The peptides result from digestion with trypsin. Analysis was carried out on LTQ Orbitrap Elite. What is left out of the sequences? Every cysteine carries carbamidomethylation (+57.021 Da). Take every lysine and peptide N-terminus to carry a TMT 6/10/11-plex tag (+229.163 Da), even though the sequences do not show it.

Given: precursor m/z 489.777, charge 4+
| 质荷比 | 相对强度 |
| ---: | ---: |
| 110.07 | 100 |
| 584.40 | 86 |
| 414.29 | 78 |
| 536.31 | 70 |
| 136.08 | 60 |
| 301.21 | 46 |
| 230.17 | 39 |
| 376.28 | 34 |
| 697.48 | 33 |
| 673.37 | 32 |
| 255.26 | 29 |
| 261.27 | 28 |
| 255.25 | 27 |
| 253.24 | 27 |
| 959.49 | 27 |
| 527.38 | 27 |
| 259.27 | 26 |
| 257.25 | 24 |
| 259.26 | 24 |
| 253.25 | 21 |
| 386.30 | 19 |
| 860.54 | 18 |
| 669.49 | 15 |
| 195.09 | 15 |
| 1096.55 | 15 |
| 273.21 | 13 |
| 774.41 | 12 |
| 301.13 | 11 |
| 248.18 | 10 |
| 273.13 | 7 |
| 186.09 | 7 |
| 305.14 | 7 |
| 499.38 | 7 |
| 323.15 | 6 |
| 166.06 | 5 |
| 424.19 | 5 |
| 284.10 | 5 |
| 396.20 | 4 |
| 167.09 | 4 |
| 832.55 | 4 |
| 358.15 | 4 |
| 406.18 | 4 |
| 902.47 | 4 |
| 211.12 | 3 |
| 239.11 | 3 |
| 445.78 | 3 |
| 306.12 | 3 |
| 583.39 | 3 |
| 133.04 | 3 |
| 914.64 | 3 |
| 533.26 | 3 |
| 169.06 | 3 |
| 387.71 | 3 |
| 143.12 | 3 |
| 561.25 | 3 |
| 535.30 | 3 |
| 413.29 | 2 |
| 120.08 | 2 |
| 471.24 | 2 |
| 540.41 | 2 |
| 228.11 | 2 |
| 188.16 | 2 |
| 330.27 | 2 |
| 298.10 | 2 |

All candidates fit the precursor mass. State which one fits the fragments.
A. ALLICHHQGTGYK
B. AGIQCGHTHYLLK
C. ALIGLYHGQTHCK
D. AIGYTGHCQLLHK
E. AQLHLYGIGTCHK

C
Match counts for b and y ions: 4 for A, 2 for B, 14 for C, 3 for D and 5 for E.

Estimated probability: 99%
Assigned peaks:
- 110.07: H immonium
- 133.04: C(cam) immonium
- 136.08: Y immonium
- 167.09: int(HG-28)
- 186.09: int(GQ)
- 195.09: int(HG)
- 211.12: int(TH-28)
- 230.17: whole tag
- 239.11: int(TH)
- 273.13: int(YH-28)
- 273.21: a1
- 298.10: int(HC)
- 301.13: int(YH)
- 301.21: b1
- 323.15: int(HGQ)
- 358.15: int(YHG)
- 376.28: y1
- 386.30: a2
- 387.71: y4^2
- 414.29: b2
- 424.19: int(HGQT)
- 471.24: int(GLYH)
- 499.38: a3
- 527.38: b3
- 536.31: y2
- 584.40: b4
- 669.49: a5
- 673.37: y3
- 697.48: b5
- 774.41: y4
- 832.55: a6
- 860.54: b6
- 902.47: y5
- 959.49: y6
- 1096.55: y7